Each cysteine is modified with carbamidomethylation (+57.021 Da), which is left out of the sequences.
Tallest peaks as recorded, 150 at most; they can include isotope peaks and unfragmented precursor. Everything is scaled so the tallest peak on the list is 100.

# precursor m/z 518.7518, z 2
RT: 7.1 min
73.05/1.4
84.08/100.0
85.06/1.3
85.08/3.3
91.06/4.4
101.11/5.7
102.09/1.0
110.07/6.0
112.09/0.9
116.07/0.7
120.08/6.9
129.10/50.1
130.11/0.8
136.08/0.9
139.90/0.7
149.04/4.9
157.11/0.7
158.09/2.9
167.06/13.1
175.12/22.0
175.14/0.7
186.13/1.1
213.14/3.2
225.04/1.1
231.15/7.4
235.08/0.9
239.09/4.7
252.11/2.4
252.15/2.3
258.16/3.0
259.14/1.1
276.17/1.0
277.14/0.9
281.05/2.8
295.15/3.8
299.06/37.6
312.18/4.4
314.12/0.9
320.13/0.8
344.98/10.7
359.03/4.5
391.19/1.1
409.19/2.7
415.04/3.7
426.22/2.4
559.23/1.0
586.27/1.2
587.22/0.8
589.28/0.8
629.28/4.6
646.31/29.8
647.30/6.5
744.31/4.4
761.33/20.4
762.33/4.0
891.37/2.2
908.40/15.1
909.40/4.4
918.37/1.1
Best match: KFDGYNHR, probability 0.99
Mass error: +0.4 ppm
Cleavages seen: 7 of 7
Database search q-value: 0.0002
Protein: ATP-dependent RNA helicase SUPV3L1/SUV3 (SAMN04488557_3139, A0A1I7NS09)
Position in protein: 246-253
Peaks accounted for: 84.08 imm(K-NH3), 85.08 imm(K-NH3) 13C, 101.11 a1, 110.07 imm(H), 112.09 imm(R-NH3), 120.08 imm(F), 136.08 imm(Y), 157.11 y1-H2O, 158.09 y1-NH3, 175.12 y1, 258.16 b2-H2O, 259.14 b2-NH3, 276.17 b2, 295.15 y4++, 312.18 y2, 320.13 internal FDG, 391.19 b3, 409.19 y3-NH3, 426.22 y3, 589.28 y4, 629.28 y5-NH3, 646.31 y5, 647.30 y5 13C, 744.31 y6-NH3, 761.33 y6, 762.33 y6 13C, 891.37 y7-NH3, 908.40 y7, 909.40 y7 13C

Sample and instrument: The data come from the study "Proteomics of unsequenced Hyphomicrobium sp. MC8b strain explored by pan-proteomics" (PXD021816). This one is from Hyphomicrobium sp. MC8b. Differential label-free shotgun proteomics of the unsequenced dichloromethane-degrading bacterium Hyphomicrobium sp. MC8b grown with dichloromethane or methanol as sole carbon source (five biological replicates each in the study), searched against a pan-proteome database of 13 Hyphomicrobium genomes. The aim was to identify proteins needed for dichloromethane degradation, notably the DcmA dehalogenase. Sample details: strain: MC8b; material: cells; medium: mineral minimal medium; time: exponential phase; genome: PRJEB40967. Proteins were digested with trypsin. Spectra were acquired on Q Exactive HF.